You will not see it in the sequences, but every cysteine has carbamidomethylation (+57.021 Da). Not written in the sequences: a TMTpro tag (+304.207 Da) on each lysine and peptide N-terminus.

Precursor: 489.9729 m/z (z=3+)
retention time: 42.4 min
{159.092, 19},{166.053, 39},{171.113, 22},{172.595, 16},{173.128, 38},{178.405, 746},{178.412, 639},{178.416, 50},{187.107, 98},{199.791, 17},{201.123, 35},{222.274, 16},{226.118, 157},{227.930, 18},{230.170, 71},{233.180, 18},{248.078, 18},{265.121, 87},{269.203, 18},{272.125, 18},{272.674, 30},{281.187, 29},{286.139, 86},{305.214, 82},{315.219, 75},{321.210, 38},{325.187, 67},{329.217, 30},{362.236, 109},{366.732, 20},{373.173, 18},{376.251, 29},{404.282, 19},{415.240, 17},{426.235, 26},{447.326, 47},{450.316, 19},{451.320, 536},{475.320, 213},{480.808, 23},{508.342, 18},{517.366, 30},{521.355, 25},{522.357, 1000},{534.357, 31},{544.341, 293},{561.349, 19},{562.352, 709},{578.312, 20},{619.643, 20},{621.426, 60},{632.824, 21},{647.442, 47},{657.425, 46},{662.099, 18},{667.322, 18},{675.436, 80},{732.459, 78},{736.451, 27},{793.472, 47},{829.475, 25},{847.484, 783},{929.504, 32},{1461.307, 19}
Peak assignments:
451.320,y1 +K
522.357,y2 +A
621.426,y3 +V
736.451,y4 +D
793.472,y5 +G
362.236,b1 +G
475.320,b2 +L
562.352,b3 +S
675.436,b4 +I
732.459,b5 +G
847.484,b6 +D
544.341,b3-H2O
657.425,b4-H2O
829.475,b6-H2O
447.326,a2
534.357,a3
647.442,a4
171.113,int. IG
173.128,int. LS-CO
201.123,int. LS
272.125,int. GDV
286.139,int. IGD
373.173,int. SIGD
305.214,whole tag
Rank 1: GLSIGDVAK
Confidence: 85%
Not ruled out: GISIGDVAK, probability 10%
Mods: only the fixed ones
Chemical formula: C53[13C]14H116N12[15N]4O19
Calculated mass: 1466.8954 Da
Mass error: +1.0 ppm
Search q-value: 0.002
Measured neutral mass: 1466.897 Da
Cleavage: one end was not made by the enzyme
Stretches of unproven order: none

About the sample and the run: Sampled organism(s): Homo sapiens. HCT116 NP-40 lysates treated 30 min with 1 mM metabolite or water, heated 48-58 °C, soluble fraction pooled, SP3 trypsin/LysC digestion, TMTpro labelling, basic RP fractionation (12 fractions), nanoLC-MS/MS on Orbitrap Fusion Lumos, HCD MS2. Sample details: strain: HCT116; material: cell lysate; extract: soluble fraction after 48-58 °C heat gradient; multiplexed treatments: water control, O-acetyl-ADP-ribose, ADP-ribose, nicotinamide, NAD, AMP (1 mM each). Proteolytic enzyme: trypsin. Mass spectrometer Orbitrap Fusion Lumos, fragmentation HCD.